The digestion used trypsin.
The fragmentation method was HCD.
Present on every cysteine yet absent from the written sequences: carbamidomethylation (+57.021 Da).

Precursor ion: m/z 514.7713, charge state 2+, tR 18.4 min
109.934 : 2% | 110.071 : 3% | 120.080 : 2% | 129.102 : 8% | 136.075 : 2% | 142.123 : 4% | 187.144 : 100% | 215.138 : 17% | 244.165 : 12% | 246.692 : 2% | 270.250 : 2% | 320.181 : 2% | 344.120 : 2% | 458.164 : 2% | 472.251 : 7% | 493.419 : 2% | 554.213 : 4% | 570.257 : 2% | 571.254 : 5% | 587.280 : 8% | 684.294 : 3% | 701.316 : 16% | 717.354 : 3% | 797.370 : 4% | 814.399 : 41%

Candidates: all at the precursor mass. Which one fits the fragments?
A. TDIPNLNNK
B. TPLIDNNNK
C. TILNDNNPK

C, TILNDNNPK.

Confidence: secure
Ion assignments: 129.10 = y1-H2O; 187.14 = a2; 215.14 = b2; 244.17 = y2; 344.12 = int. NDN; 458.16 = int. NDNN; 472.25 = y4; 570.26 = y5-NH3; 587.28 = y5; 684.29 = y6-NH3; 701.32 = y6; 797.37 = y7-NH3; 814.40 = y7